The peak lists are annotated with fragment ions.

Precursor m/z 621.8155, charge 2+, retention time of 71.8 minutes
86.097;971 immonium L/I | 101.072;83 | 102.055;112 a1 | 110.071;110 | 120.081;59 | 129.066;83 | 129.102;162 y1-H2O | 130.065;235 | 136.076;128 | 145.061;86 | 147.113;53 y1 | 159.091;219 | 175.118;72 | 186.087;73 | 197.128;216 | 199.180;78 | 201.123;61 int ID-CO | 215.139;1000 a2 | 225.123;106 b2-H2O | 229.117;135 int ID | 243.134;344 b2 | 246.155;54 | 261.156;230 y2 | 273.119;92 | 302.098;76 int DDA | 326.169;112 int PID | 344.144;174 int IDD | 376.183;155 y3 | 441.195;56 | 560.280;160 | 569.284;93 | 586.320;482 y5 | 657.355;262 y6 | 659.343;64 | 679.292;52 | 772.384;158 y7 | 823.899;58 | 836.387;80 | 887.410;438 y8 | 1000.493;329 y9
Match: EIIDDAPIDNK (confidence 0.99)
PTMs: none | Explained intensity: 71% | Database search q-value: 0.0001 | Precursor neutral mass: 1241.616 Da | Residues whose order the peaks leave open: E1-I2, P7-I8

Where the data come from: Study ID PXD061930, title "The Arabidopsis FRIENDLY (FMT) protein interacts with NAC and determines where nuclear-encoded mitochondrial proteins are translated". The specimen is from Arabidopsis thaliana. Conditions of this sample: material: seedlings; time: 8 days growth, 6 h biotin labelling; medium: liquid medium; extract: streptavidin-purified biotinylated proteins, on-bead trypsin digest. Proteins were proteolysed with trypsin. The mass spectrometer was Q Exactive Plus.